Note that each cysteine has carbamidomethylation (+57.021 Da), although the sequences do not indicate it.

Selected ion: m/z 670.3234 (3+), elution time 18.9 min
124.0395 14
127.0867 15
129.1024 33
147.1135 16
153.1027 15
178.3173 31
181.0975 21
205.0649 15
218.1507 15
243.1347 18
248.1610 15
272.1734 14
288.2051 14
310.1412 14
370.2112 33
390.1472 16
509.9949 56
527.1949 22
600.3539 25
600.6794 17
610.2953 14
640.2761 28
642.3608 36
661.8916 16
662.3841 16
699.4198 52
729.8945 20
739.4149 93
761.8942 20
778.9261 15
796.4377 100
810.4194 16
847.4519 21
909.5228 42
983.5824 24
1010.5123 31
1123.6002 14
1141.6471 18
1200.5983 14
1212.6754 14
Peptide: GM[Oxidation]QGPPPQGSM[Oxidation]LGPPQELR
Reliability: 0.99
Also possible: none
Theoretical neutral mass: 2007.9506 Da | Protein match: pre-mRNA 3' end processing protein WDR33 (WDR33, Q9C0J8) | Protein positions: 835-853 | Taxon: Homo sapiens | Precursor neutral mass: 2007.948 Da
Peak labels: 205.0649 -> b2, 288.2051 -> y2, 370.2112 -> y6++, 390.1472 -> b4, 642.3608 -> y5, 729.8945 -> y14-CH4SO++, 739.4149 -> y6, 761.8942 -> y14++, 796.4377 -> y7, 810.4194 -> y15++, 909.5228 -> y8

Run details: Sample source (organism): Homo sapiens. Sample conditions: strain: HepG2; material: cell lysate; extract: biotinylated RNA probe streptavidin pull-down; fraction: gel band 02. Proteins were cut into peptides with trypsin. Recorded on Orbitrap Fusion Lumos.